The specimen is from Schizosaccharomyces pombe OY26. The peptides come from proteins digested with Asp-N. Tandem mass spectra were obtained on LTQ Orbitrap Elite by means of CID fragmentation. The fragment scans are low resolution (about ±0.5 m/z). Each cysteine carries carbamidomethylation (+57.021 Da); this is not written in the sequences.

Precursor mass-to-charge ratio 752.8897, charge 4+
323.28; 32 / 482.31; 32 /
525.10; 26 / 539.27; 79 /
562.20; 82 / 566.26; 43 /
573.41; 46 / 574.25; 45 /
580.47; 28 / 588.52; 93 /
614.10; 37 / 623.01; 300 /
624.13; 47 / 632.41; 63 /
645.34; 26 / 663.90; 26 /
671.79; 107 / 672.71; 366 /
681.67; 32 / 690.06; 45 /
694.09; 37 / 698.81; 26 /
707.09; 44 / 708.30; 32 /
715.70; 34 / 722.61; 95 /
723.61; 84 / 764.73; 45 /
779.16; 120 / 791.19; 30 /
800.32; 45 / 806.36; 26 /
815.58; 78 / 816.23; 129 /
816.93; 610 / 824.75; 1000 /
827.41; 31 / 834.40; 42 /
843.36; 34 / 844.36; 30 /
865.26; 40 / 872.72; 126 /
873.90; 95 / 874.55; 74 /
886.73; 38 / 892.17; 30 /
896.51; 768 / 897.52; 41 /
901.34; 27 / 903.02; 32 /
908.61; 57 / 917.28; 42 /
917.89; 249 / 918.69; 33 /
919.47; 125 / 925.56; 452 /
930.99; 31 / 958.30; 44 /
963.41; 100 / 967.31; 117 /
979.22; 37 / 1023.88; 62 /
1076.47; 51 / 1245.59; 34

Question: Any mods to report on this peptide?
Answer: No, nothing to report.

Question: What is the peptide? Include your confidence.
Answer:
- DNSGAKNLYIVSVFGTGARLNRLPAASCG, probability 99%

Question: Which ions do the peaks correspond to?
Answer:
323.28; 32 y3 / 482.31; 32 n/a /
525.10; 26 n/a / 539.27; 79 n/a /
562.20; 82 y6 / 566.26; 43 n/a /
573.41; 46 b6 / 574.25; 45 n/a /
580.47; 28 n/a / 588.52; 93 b11++ /
614.10; 37 n/a / 623.01; 300 n/a /
624.13; 47 n/a / 632.41; 63 n/a /
645.34; 26 n/a / 663.90; 26 n/a /
671.79; 107 y13++ / 672.71; 366 n/a /
681.67; 32 n/a / 690.06; 45 n/a /
694.09; 37 n/a / 698.81; 26 n/a /
707.09; 44 n/a / 708.30; 32 n/a /
715.70; 34 n/a / 722.61; 95 y14++ /
723.61; 84 n/a / 764.73; 45 n/a /
779.16; 120 b22+++ / 791.19; 30 n/a /
800.32; 45 b8 / 806.36; 26 n/a /
815.58; 78 n/a / 816.23; 129 n/a /
816.93; 610 b23+++ / 824.75; 1000 y16++ /
827.41; 31 n/a / 834.40; 42 n/a /
843.36; 34 n/a / 844.36; 30 n/a /
865.26; 40 n/a / 872.72; 126 b25+++ /
873.90; 95 n/a / 874.55; 74 n/a /
886.73; 38 n/a / 892.17; 30 n/a /
896.51; 768 b26+++ / 897.52; 41 n/a /
901.34; 27 n/a / 903.02; 32 n/a /
908.61; 57 n/a / 917.28; 42 n/a /
917.89; 249 y18++ / 918.69; 33 n/a /
919.47; 125 n/a / 925.56; 452 b27+++ /
930.99; 31 n/a / 958.30; 44 n/a /
963.41; 100 b9 / 967.31; 117 y19++ or b19-H2O++ /
979.22; 37 n/a / 1023.88; 62 n/a /
1076.47; 51 b10 / 1245.59; 34 b12-NH3